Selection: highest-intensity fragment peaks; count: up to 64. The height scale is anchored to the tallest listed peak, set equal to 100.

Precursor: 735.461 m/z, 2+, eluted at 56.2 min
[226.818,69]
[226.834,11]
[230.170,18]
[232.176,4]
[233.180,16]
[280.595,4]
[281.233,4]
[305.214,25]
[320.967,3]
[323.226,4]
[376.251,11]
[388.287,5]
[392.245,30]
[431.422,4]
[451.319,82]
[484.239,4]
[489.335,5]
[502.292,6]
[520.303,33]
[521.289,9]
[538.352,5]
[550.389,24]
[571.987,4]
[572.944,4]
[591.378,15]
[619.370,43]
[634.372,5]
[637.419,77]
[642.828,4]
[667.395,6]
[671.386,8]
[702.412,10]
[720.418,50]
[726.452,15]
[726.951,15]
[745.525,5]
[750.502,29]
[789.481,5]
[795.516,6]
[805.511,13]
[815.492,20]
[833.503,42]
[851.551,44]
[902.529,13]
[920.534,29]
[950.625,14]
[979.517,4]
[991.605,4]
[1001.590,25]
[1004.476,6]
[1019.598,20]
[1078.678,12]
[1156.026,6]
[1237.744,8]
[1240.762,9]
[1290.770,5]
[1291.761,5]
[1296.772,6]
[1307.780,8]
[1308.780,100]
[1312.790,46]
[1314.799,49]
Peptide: [TMTpro]-SQVTISVK[TMTpro] [very high]
Calculated mass: 1468.9110 Da; Share of listed intensity explained: 60%; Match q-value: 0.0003; Organism: Bdellovibrio bacteriovorus; Neutral mass: 1468.907 Da; Stretches of unproven order: none
Peaks accounted for:
305.214: whole tag
392.245: b1
451.319: y1
502.292: b2-H2O
520.303: b2
550.389: y2
591.378: a3
619.370: b3
637.419: y3
702.412: b4-H2O
720.418: b4
726.452: precursor-H2O++
726.951: precursor-NH3++
750.502: y4
805.511: a5
815.492: b5-H2O
833.503: b5
851.551: y5
902.529: b6-H2O
920.534: b6
950.625: y6
991.605: a7
1001.590: b7-H2O
1019.598: b7
1078.678: y7

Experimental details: The biological material was derived from Bdellovibrio bacteriovorus HD100. Enzyme: trypsin. Source instrument: Orbitrap Fusion Lumos.